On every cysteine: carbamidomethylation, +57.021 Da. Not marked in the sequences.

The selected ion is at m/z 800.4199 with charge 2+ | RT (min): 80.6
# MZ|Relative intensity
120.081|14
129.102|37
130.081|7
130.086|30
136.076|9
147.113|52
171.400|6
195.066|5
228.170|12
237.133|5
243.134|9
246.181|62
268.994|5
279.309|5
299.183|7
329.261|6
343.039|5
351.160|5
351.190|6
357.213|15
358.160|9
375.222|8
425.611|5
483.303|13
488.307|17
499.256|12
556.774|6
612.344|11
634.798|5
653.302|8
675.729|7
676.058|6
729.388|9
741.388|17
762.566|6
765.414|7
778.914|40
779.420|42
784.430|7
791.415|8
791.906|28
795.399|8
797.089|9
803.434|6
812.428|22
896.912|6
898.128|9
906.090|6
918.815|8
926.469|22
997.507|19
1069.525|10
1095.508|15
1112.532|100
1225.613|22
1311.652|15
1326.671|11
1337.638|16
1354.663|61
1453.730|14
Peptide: (carb)-VRALEEANADLEVK
Est. probability: 60%
Lower-ranked matches: something unlisted (40%)
Ion assignments: [(129.102, "y1-18"), (130.086, "y1-17"), (147.113, "y1"), (228.170, "y2-18"), (243.134, "internal LE"), (246.181, "y2"), (299.183, "b2"), (357.213, "y3-18"), (358.160, "internal DLE"), (375.222, "y3"), (483.303, "b4"), (488.307, "y4"), (499.256, "b9(2+)"), (556.774, "b10(2+)"), (612.344, "b5"), (729.388, "y13(2+)"), (741.388, "b6"), (784.430, "a7"), (791.415, "parent-18(2+)"), (791.906, "parent-17(2+)"), (795.399, "b7-17"), (812.428, "b7"), (926.469, "b8"), (997.507, "b9"), (1095.508, "b10-17"), (1112.532, "b10"), (1225.613, "b11"), (1326.671, "a12"), (1337.638, "b12-17"), (1354.663, "b12"), (1453.730, "b13")]

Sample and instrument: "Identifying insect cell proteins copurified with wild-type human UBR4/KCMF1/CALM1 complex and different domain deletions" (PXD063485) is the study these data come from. Sampled organism(s): Trichoplusia ni. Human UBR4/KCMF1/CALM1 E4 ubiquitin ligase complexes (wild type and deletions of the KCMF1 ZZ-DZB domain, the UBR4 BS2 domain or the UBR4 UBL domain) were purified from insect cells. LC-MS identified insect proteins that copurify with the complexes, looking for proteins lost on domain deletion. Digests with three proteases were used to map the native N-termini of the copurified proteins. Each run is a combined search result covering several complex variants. Protease used: trypsin. Instrument used: Orbitrap Exploris 480. Fragmentation used: HCD.